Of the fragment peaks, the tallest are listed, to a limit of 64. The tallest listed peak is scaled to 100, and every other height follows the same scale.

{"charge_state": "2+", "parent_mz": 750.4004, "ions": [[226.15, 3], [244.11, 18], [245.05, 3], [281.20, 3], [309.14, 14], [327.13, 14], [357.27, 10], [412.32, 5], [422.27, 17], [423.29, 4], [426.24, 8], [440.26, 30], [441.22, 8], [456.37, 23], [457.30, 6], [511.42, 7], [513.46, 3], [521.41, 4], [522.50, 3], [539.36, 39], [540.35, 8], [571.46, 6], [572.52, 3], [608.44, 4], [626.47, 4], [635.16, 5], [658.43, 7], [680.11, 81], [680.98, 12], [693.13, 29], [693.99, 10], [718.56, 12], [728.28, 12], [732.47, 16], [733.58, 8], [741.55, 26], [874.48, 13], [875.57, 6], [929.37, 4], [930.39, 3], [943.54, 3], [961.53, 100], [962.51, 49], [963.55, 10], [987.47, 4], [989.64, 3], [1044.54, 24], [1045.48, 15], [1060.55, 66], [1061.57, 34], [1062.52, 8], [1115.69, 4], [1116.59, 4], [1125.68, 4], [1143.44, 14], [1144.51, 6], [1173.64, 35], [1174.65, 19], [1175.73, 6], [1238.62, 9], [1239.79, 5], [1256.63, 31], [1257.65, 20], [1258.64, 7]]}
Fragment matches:
244.11 y2 +PK
357.27 y3 +L
456.37 y4 +V
571.46 y5 +D
658.43 y6 +S
874.48 y8 +ES
961.53 y9 +S
1060.55 y10 +V
1173.64 y11 +L
680.11 y13++ +GK
327.13 b3 +[Delta:H(2)C(2)]-DGK
440.26 b4 +L
539.36 b5 +V
626.47 b6 +S
929.37 b9 +ESS
1044.54 b10 +D
1143.44 b11 +V
1256.63 b12 +L
226.15 y2-H2O
943.54 y9-H2O
309.14 b3-H2O
422.27 b4-H2O
521.41 b5-H2O
608.44 b6-H2O
1125.68 b11-H2O
1238.62 b12-H2O
412.32 a4
511.42 a5
741.55 p-H2O++
441.22 b4 13C
457.30 y4 13C
540.35 b5 13C
572.52 y5 13C
875.57 y8 13C
930.39 b9 13C
962.51 y9 13C
1045.48 b10 13C
1061.57 y10 13C
1144.51 b11 13C
1174.65 y11 13C
1239.79 b12-H2O 13C
1257.65 b12 13C
Suggested sequence: [Delta:H(2)C(2)]-DGKLVSESSDVLPK
Conf.: 80%

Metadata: Source organism: Homo sapiens. The sample: strain: MCF-7; material: cells; extract: immunoprecipitate, in-gel trypsin digest. Protease used: trypsin. Fragment tolerance: 0.5 m/z.